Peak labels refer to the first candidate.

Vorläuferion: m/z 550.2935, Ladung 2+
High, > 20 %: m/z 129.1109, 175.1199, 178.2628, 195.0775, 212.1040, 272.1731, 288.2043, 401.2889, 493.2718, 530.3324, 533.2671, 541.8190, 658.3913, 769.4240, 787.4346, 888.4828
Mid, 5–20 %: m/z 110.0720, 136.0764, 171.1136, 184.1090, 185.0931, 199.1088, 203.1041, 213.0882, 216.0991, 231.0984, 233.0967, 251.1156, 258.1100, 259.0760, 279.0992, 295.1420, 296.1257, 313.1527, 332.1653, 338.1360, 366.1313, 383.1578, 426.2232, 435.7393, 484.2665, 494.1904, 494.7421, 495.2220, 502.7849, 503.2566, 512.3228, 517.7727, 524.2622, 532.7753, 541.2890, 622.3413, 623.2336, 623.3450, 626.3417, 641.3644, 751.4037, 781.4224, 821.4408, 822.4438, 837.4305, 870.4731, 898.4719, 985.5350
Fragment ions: 787.4346 = y6; 888.4828 = y7; 493.2718 = y8^2+; 658.3913 = y5; 175.1199 = y1; 530.3324 = y4; 288.2043 = y2; 401.2889 = y3; 212.1040 = b2; 769.4240 = y6-H2O; 195.0775 = b2-NH3; 184.1090 = a2; 870.4731 = y7-H2O; 435.7393 = y7-H2O^2+; 641.3644 = y5-NH3; 541.2890 = prec-H2O^2+; 484.2665 = y8-H2O^2+; 296.1257 = b3-NH3; 985.5350 = y8; 213.0882 = internal TE-H2O; 199.1088 = internal PT; 203.1041 = internal TE-CO; 295.1420 = b3-H2O; 258.1100 = internal EQ; 171.1136 = internal PT-CO; 231.0984 = internal TE; 512.3228 = y4-H2O; 313.1527 = b3
Rank 1: NPTEQELLR
Estimated confidence: almost certain, 99%
Modified residues: none; Formula: C46H78N14O17; Explained intensity: 63%; Bonds covered: 8 of 8; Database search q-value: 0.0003; Protein's organism: Rhizobium etli; Order not fixed by the main ion series: none

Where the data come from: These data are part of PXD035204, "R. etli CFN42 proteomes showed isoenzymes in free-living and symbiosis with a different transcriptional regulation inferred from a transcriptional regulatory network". Organism: Rhizobium etli CFN 42. Sample conditions: strain: CFN42; material: bacteroids from root nodules; setting: symbiosis with Phaseolus vulgaris; time: 18 days post-inoculation. The peptides result from digestion with trypsin. How were the spectra acquired? On LTQ, using HCD.